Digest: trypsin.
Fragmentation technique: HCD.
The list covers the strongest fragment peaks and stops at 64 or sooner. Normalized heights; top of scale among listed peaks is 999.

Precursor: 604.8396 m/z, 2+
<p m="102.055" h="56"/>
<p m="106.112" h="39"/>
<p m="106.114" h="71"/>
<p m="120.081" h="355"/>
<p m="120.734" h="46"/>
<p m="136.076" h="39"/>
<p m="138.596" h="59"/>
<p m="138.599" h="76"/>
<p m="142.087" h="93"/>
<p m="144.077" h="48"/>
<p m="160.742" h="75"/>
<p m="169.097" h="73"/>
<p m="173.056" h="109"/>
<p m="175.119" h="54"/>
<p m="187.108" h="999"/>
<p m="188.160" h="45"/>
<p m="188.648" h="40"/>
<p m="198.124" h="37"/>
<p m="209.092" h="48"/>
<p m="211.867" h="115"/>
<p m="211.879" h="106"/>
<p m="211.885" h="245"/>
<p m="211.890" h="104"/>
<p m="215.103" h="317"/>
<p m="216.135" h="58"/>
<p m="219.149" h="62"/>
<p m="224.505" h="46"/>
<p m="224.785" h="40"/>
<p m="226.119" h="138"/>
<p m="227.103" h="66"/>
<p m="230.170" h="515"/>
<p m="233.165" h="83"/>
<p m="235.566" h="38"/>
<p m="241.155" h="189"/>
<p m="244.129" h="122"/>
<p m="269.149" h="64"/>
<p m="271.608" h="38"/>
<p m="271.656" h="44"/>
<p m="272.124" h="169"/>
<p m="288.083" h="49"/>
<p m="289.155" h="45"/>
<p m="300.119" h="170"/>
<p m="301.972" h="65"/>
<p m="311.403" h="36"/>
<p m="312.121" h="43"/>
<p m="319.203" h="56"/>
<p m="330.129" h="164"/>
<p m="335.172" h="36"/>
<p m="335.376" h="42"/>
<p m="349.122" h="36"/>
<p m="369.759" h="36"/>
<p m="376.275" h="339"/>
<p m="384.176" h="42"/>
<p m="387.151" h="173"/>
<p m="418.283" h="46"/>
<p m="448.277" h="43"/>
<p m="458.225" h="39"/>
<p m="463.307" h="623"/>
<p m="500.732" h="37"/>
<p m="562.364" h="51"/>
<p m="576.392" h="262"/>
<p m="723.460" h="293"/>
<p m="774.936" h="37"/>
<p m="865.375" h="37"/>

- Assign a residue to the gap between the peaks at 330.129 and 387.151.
  The residue matching the gap of 57.022 is glycine (G), residue mass 57.021.

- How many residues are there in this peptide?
  Length: 9 residues.

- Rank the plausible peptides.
  DVDGVFLSK[+229.1629]
Certainty: very strong
Could also be: none in contention

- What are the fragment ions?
  imm F 120.081, internal DG 173.056, a2 187.108, b2 215.103, intact tag 230.170, internal VDG 272.124, b3-H2O 312.121, b3 330.129, y1 376.275, b4 387.151, y2 463.307, y3 576.392, y4 723.460

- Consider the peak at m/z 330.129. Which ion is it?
  The identity of the m/z 330.129 peak is b3: the first 3 residues (DVD), charge 1+.

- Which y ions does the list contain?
  y1, y2, y3 and y4.